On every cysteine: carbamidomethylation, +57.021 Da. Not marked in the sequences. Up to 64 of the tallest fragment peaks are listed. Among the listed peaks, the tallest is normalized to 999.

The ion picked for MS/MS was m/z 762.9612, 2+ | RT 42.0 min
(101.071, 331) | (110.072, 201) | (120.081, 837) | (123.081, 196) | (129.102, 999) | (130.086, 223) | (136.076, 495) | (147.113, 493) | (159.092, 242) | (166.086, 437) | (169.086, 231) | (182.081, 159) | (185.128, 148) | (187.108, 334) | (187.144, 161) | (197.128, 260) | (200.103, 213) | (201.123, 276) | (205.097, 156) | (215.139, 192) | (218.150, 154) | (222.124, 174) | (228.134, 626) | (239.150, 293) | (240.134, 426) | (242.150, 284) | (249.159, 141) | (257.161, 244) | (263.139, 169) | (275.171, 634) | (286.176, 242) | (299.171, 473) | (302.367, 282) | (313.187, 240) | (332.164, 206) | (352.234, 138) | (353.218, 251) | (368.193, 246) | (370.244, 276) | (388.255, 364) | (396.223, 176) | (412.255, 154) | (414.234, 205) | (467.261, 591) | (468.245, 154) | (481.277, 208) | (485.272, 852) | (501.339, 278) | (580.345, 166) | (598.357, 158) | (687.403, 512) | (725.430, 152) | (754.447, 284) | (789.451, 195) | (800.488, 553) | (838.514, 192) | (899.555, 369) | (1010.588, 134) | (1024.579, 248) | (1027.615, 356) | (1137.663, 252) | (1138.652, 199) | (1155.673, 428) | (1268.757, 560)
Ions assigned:
mz,ion
101.07,imm(Q)
129.10,y1-H2O
130.09,y1-NH3
147.11,y1
201.12,y2-NH3
218.15,y2
228.13,internal QV
239.15,b2-H2O
240.13,b2-NH3
242.15,internal QI
257.16,b2
275.17,y3
352.23,b3-H2O
353.22,b3-NH3
370.24,b3
388.26,y4
481.28,b4-NH3
501.34,y5
687.40,y7
725.43,b6
754.45,precursor-NH3++
800.49,y8
838.51,b7
899.56,y9
1010.59,y10-NH3
1024.58,b9
1027.62,y10
1137.66,b10
1138.65,y11-NH3
1155.67,y11
1268.76,y12
Leading candidate: KQIQQVIGEILGAK, probability 0.99
Theoretical neutral mass: 1523.9035 Da | Mass error: +2.8 ppm | Bonds covered: 11 of 13 | Precursor neutral mass: 1523.908 Da

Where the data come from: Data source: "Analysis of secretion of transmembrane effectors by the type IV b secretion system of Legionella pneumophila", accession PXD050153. The analysed material came from Legionella pneumophila. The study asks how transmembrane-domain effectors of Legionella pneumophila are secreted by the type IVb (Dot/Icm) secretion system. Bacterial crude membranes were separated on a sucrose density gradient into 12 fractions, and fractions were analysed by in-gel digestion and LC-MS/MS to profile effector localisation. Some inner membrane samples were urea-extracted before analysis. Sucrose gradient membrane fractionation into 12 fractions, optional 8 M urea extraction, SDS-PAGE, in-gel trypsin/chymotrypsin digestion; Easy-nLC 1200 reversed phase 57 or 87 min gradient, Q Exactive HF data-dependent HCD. Protein digestion was performed with trypsin. Fragmentation technique: HCD.